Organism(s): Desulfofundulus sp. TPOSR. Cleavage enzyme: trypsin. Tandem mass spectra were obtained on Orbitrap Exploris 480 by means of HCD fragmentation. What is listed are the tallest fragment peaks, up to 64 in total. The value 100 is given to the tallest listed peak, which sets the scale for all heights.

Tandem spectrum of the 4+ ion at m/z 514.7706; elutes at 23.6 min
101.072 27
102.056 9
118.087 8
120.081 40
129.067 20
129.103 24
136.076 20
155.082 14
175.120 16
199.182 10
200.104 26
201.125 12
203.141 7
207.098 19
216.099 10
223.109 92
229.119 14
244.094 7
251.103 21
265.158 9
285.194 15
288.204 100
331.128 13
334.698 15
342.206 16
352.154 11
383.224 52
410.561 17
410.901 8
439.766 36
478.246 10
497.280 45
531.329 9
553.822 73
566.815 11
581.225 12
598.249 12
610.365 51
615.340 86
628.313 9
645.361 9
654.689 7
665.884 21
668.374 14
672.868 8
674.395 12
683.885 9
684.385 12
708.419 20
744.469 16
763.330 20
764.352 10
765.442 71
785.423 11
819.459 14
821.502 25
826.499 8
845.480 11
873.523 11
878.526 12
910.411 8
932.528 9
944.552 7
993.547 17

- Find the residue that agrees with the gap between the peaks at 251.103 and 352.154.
  It works out to 101.051, which fits threonine (T) (residue mass 101.048).

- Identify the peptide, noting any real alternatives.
  - SYTNDQQILDLPHKDLR (0.99)

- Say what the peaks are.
  101.072	Q immonium
136.076	Y immonium
175.120	y1+
201.125	int LD-CO
216.099	int TN
223.109	a2+
229.119	int LD
244.094	int DQ
251.103	b2+
288.204	y2+
331.128	int TND
334.698	y5++
342.206	int ILD
352.154	b3+
383.224	y6++
439.766	y7++
478.246	int PHKD
497.280	y8++
531.329	y4+
553.822	y9++
581.225	b5+
610.365	y10++
665.884	y11-NH3++
674.395	y11++
765.442	y6+
878.526	y7+
993.547	y8+

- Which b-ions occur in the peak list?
  b2, b3 and b5.

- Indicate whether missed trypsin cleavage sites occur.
  After K14; 1 in total.